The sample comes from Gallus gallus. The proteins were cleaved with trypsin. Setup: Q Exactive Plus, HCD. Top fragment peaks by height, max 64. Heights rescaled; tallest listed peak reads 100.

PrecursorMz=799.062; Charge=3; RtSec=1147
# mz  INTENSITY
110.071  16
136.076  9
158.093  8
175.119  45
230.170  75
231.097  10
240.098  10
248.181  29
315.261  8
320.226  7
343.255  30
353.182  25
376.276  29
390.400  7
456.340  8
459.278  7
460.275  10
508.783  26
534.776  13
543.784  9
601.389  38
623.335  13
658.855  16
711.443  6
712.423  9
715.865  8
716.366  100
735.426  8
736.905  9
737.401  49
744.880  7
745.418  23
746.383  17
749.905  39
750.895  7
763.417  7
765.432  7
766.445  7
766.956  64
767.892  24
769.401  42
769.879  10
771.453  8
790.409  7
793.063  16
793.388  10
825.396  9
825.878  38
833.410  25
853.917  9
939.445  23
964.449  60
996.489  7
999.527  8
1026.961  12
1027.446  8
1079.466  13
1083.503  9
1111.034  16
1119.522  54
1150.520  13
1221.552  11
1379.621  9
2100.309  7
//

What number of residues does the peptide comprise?
The peptide is 22 residues long.

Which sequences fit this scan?
[TMT6plex]-LLSSDRDSAAADMSGGGGLTER, 0.99

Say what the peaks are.
716.366 -> b12 2+, 230.170 -> cleaved tag, 964.449 -> y10, 175.119 -> y1, 825.878 -> y17 2+, 343.255 -> b1, 508.783 -> b7 2+, 833.410 -> y9, 939.445 -> b18 2+, 746.383 -> y8, 658.855 -> b11 2+, 793.063 -> prec-H2O 3+, 1111.034 -> b21 2+, 623.335 -> b10 2+, 1079.466 -> y11, 1150.520 -> y12, 1026.961 -> y21 2+, 1221.552 -> y13, 231.097 -> TE internal, 793.388 -> prec-NH3 3+, 543.784 -> b8-NH3 2+, 853.917 -> b15 2+, 1379.621 -> y15, 825.396 -> b14 2+, 999.527 -> b7-NH3, 315.261 -> a1, 456.340 -> b2, 158.093 -> y1-NH3

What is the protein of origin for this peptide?
Coiled-coil domain containing 186 (CCDC186, A0A8V0ZN75), residues 60 to 81.

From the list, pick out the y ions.
y1, y8, y9, y10, y11, y12, y13, y15, y17 and y21.

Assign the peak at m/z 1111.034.
The peak at m/z 1111.034 is assigned to b21 2+, which represents the first 21 residues (LLSSDRDSAAADMSGGGGLTE), charge 2+.